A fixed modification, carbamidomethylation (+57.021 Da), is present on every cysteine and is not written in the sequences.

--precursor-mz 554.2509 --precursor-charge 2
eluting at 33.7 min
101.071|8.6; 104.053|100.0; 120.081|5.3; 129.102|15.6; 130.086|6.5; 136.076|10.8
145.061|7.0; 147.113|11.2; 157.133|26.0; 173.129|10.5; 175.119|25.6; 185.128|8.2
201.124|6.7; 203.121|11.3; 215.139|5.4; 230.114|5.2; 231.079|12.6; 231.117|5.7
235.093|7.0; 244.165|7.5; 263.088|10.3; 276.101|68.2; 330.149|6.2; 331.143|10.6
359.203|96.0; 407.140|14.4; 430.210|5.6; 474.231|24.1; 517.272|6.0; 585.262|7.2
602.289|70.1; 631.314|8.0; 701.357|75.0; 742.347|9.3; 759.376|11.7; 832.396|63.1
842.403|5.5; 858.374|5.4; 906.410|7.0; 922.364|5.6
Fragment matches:
175.119: y1
359.203: y3
474.231: y4
602.289: y5
701.357: y6
832.396: y7
145.061: b2
276.101: b3
407.140: b4
585.262: y5-NH3
203.121: internal MV-CO
231.117: internal MV
235.093: internal MM-CO
263.088: internal MM
101.071: immonium Q
104.053: immonium M
Possible peptides:
  SGMMVQDPSR, 99%
Elemental formula: C43H74N14O16S2
Calculated mass: 1106.4849 Da
Precursor mass error: +2.1 ppm
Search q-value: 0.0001
Residues the ladder does not order: S1-G2, P8-S9
Probably mixed in: VTM[+15.9949]QNLNDR (2+, m/z 553.77): b2 201.124, y4 517.272, y5 631.314, y6 759.376, y7 906.410

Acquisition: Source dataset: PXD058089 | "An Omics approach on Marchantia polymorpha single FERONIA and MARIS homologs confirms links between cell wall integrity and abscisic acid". The sample derives from Marchantia polymorpha. Recorded for this sample: run type: fraction series; material: thallus with rhizoids; pooled conditions: Tak-1, Tak-2, Mpfer-1, Mpmri-1; extract: strong cation exchange fractionation; fraction: SCX fraction 5. Proteins were cut into peptides with trypsin. For these measurements the instrument was Q Exactive Plus and fragmentation was done by HCD.